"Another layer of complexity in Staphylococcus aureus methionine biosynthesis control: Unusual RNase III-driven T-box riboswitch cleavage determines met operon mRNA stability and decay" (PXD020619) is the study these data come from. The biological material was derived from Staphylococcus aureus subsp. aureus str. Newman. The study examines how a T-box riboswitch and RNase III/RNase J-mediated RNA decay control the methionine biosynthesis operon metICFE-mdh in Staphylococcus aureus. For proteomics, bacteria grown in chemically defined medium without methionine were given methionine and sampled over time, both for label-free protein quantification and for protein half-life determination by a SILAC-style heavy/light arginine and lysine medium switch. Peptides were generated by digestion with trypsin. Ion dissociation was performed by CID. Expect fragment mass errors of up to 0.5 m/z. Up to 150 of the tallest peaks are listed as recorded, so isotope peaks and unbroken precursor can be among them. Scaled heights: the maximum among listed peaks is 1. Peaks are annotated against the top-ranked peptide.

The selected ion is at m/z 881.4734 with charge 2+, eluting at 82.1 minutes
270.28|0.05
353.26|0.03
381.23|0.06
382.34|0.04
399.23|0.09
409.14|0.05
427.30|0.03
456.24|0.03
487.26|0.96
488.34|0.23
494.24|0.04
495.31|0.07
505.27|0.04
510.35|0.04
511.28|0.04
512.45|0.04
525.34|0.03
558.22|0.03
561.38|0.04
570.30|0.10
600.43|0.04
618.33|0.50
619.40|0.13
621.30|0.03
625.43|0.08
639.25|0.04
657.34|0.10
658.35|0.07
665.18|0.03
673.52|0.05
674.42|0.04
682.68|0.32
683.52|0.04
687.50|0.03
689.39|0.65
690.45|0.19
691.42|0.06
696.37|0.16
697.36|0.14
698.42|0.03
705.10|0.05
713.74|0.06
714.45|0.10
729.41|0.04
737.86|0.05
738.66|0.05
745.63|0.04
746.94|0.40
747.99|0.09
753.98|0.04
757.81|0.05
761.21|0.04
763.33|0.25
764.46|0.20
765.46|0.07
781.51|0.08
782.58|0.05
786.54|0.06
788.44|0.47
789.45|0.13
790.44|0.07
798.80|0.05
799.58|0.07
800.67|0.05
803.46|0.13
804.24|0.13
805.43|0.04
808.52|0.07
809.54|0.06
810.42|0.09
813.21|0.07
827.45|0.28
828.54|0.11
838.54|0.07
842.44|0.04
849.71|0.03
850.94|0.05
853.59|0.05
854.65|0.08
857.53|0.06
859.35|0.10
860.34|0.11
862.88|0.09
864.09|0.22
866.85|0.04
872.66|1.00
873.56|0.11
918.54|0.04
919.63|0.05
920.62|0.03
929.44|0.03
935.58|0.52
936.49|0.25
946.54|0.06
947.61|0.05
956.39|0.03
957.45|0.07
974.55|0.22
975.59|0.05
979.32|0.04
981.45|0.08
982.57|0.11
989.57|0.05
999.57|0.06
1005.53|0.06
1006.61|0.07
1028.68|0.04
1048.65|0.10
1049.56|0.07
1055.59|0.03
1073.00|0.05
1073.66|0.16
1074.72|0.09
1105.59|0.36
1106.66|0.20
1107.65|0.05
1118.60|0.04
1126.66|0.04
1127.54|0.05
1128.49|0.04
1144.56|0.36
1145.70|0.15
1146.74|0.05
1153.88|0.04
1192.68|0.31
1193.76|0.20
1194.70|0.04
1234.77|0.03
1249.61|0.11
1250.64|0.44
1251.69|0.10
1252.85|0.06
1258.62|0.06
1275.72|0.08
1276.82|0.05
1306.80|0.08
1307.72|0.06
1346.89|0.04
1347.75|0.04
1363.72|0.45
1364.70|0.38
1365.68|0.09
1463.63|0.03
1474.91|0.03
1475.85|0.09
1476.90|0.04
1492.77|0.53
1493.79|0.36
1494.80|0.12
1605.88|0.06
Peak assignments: 270.28 -> b2, 381.23 -> b3-H2O, 399.23 -> b3, 456.24 -> b4, 487.26 -> y4, 488.34 -> y4 13C, 570.30 -> b5, 600.43 -> y5-H2O, 618.33 -> y5, 619.40 -> y5 13C, 639.25 -> b6-H2O, 657.34 -> b6, 682.68 -> y13++, 689.39 -> y6, 690.45 -> y6 13C, 696.37 -> b7-H2O, 714.45 -> b7, 746.94 -> y14++, 788.44 -> y7, 789.45 -> y7 13C, 803.46 -> y15++, 810.42 -> b8-NH3, 827.45 -> b8, 828.54 -> b8 13C, 872.66 -> prec-H2O++, 918.54 -> y8-NH3, 935.58 -> y8, 936.49 -> y8 13C, 946.54 -> a9, 957.45 -> b9-NH3, 974.55 -> b9, 975.59 -> b9 13C, 1048.65 -> y9, 1049.56 -> y9 13C, 1055.59 -> b10-H2O, 1073.66 -> b10, 1074.72 -> b10 13C, 1105.59 -> y10, 1106.66 -> y10 13C, 1126.66 -> b11-H2O, 1127.54 -> b11-NH3, 1128.49 -> b11-NH3 13C, 1144.56 -> b11, 1145.70 -> b11 13C, 1192.68 -> y11, 1193.76 -> y11 13C, 1258.62 -> b12-NH3, 1275.72 -> b12, 1276.82 -> b12 13C, 1306.80 -> y12, 1307.72 -> y12 13C, 1363.72 -> y13, 1364.70 -> y13 13C, 1492.77 -> y14, 1493.79 -> y14 13C, 1605.88 -> y15
Best hit: [Carbamidomethyl]-VIEGNSGLFVAMPSKR, 0.65